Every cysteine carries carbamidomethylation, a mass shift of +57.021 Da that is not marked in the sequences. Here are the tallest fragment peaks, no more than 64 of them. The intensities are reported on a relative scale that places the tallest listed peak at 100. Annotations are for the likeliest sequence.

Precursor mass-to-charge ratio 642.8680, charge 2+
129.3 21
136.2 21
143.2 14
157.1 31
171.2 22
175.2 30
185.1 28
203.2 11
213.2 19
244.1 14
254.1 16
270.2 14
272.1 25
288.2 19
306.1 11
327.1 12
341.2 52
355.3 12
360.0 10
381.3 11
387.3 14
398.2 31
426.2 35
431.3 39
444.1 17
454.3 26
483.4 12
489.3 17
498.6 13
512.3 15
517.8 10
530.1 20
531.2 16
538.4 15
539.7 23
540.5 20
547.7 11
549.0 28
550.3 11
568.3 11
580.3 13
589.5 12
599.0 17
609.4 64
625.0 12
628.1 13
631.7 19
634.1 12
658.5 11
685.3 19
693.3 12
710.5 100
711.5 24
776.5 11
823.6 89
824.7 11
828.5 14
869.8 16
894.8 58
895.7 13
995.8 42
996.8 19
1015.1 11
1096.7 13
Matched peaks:
y1 +R 175.2
y2 +L 288.2
y4 +HL 538.4
y5 +A 609.4
y6 +T 710.5
y7 +L 823.6
y8 +A 894.8
y9 +T 995.8
y9(2+) 498.6
y10 +T 1096.7
y10(2+) 549.0
y1-H2O 157.1
y2-H2O 270.2
b2-H2O 171.2
b3-H2O 272.1
b7-H2O 658.5
prec-H2O(2+) 634.1
y6 M+1 711.5
y7 M+1 824.7
y8 M+1 895.7
y9 M+1 996.8
Top candidate: STTTALTAHLLR, probability 0.99
PTMs: none; Formula: C55H97N17O18; Calculated mass: 1283.7197 Da; Error: +1.3 ppm; Bond coverage: 9 of 11; Species: Methylorubrum extorquens; Observed mass: 1283.721 Da; Order not shown by the fragments: S1-T2, H9-L10

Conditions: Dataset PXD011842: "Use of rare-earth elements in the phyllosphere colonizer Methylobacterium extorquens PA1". The biological material was derived from Methylorubrum extorquens PA1. Recorded for this sample: strain: PA1; material: bacterial cells. Digest: trypsin. Instrument: Orbitrap Fusion, HCD. MS2 resolution: low (0.5 m/z tolerance).